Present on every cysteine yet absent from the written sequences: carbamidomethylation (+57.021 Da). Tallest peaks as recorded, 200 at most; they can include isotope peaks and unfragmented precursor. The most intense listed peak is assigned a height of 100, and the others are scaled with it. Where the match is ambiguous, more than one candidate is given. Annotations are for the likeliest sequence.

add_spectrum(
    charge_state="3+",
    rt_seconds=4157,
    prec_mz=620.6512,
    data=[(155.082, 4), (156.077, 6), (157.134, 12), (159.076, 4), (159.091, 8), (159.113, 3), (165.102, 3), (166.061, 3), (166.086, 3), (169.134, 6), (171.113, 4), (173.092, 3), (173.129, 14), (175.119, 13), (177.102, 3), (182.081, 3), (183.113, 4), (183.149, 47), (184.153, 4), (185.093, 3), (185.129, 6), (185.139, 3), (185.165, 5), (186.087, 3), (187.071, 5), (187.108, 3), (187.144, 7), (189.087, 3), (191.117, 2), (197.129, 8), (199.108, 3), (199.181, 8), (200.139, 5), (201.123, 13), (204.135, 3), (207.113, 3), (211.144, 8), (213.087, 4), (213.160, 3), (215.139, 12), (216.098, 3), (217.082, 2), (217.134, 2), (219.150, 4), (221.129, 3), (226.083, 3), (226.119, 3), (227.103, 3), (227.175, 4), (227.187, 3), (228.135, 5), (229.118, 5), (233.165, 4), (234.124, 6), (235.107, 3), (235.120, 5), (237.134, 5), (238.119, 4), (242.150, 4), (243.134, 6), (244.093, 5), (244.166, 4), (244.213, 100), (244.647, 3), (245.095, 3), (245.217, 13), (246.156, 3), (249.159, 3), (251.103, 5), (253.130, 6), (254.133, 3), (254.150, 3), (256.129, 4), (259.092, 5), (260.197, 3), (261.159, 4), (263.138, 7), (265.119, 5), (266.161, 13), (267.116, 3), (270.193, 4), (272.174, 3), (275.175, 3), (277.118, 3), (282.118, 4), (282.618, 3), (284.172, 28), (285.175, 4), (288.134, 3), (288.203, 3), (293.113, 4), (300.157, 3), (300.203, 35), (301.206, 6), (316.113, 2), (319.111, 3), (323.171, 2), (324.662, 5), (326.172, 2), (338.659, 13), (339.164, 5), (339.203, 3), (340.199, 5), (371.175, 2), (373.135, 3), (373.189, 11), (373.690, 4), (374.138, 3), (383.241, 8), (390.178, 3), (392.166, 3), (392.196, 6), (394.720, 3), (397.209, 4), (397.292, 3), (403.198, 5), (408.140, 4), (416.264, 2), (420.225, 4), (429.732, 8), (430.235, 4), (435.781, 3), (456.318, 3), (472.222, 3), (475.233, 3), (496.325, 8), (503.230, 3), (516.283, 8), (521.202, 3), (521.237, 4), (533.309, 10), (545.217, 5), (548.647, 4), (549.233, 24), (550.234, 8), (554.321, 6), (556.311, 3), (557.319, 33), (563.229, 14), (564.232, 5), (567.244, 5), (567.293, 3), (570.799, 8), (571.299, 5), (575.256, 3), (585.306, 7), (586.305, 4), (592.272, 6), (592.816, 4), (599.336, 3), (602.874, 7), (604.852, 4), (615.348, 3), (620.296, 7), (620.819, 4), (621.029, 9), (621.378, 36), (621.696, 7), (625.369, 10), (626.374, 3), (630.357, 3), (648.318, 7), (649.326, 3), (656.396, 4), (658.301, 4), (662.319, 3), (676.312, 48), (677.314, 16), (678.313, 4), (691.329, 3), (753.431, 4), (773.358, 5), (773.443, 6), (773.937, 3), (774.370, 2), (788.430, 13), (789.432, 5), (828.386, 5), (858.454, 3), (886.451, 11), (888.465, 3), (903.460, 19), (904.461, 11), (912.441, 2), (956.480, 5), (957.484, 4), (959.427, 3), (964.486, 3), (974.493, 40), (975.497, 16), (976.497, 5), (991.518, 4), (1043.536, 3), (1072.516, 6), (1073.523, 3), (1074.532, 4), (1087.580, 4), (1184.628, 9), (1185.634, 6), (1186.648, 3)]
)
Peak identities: 676.312 is b6 | 183.149 is a2 | 974.493 is y8 | 284.172 is y2 | 903.460 is y7 | 975.497 is y8+i | 677.314 is b6+i | 563.229 is internal PGTFC | 266.161 is y2-18 | 788.430 is y6 | 904.461 is y7+i | 886.451 is b8 | 625.369 is y5 | 1184.628 is y10 | 516.283 is b5 | 496.325 is y4 | 211.144 is b2 | 383.241 is y3 | 648.318 is a6 | 1185.634 is y10+i | 1072.516 is b10 | 773.358 is b7 | 976.497 is y8+2i | 564.232 is internal PGTFC+i | 789.432 is y6+i | 956.480 is y8-18 | 403.198 is internal PGTF | 592.816 is y10^2 | 256.129 is internal PGT | 238.119 is internal PGT-18 | 184.153 is a2+i | 658.301 is b6-18 | 1087.580 is y9 | 957.484 is y8-18+i | 1074.532 is b10+2i | 285.175 is y2+i | 408.140 is internal DYE | 678.313 is b6+2i | 397.209 is internal PIAD | 1073.523 is b10+i | 626.374 is y5+i | 394.720 is y6^2 | 300.157 is internal IAD | 858.454 is a8 | 649.326 is a6+i | 371.175 is internal CPI
Peptide: LPGTFCPIADYELVHK - 99%
Molecular formula: C86H130N20O24S; Mass error: +1.6 ppm; Matched intensity: 33%; Bond coverage: 11 of 15; Protein match: Purine nucleoside phosphorylase, putative (EHI_130930, C4LXG1); Organism: Entamoeba histolytica; Measured neutral mass: 1858.932 Da

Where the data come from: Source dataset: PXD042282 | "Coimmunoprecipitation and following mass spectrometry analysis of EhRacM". Material from Entamoeba histolytica HM-1:IMSS was analysed. The study asks which proteins bind the Rho small GTPase EhRacM, a negative regulator of macropinocytosis in Entamoeba histolytica. HA-tagged EhRacM and an empty HA vector (mock) were expressed in trophozoites, crosslinked, and immunoprecipitated with anti-HA. Three independent co-IP pairs were analysed by shotgun proteomics. Conditions of this sample: strain: HM-1:IMSS; material: trophozoites; genotype: empty vector (pEhEx-HA mock); treatment: DSP crosslinking; medium: BIS medium; extract: anti-HA co-immunoprecipitation eluate. Proteins were proteolysed with trypsin. MS instrument: Orbitrap Fusion Lumos.